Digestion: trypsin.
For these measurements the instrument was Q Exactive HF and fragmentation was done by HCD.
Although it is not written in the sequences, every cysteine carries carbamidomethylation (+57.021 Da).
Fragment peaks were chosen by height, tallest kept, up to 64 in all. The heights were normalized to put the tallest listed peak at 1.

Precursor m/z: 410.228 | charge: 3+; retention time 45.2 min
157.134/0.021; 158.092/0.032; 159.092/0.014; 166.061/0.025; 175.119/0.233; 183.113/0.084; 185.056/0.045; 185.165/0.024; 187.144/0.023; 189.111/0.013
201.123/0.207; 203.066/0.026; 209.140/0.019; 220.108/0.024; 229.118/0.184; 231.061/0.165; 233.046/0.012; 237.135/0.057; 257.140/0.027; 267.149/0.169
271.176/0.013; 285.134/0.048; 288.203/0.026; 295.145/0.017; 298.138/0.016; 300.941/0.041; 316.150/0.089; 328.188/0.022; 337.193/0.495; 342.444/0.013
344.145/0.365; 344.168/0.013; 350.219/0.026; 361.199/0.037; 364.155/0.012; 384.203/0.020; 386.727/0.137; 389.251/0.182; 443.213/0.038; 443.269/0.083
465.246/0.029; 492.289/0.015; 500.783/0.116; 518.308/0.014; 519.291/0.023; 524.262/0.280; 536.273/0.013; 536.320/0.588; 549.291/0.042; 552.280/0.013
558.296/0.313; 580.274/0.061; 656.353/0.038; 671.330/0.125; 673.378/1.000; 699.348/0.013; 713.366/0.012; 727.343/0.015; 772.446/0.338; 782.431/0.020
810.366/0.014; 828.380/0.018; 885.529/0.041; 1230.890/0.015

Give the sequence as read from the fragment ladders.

The precursor at m/z 410.228 with charge 3+ has a neutral mass of 1227.662 Da.

Take water plus a proton (19.018) as the start and read the y series from the C-terminus:
y1 175.119: +156.101 = R
y2 288.203: +113.084 = L/I
y3 389.251: +101.048 = T
y4 536.320: +147.069 = F
y5 673.378: +137.058 = H
y6 772.446: +99.068 = V
y7 885.529: +113.083 = L/I
Difference between MH+ and the last y ion: 343.14 = an unread stretch

Here is the b series, read from the N-terminus and starting from a proton (1.007):
b2 229.118: +228.111 = a gap that may be D + L/I, or E + V, or M + P (this step gives no order)
b3 344.145: +115.027 = D

Together the steps give <228.111>DLVHFTLR, with each open stretch written as its mass. I and L are not distinguished.

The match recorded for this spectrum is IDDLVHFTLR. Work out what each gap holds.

228.111 = ID (calculated 228.111)
Peptide mass: 1227.661 Da (calculated).

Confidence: near certain, 99%
Peak assignments:
175.12: y1
288.20: y2
389.25: y3
536.32: y4
673.38: y5
337.19: y5++
772.45: y6
386.73: y6++
885.53: y7
443.27: y7++
500.78: y8++
558.30: y9++
229.12: b2
344.15: b3
158.09: y1-NH3
271.18: y2-NH3
518.31: y4-H2O
519.29: y4-NH3
656.35: y5-NH3
328.19: y5-H2O++
549.29: y9-H2O++
201.12: a2
316.15: a3
203.07: int DD-CO
209.14: int VH-CO
231.06: int DD
237.14: int VH
257.14: int HF-CO
285.13: int HF
350.22: int LVH
384.20: int VHF
443.21: int DDLV
465.25: int DLVH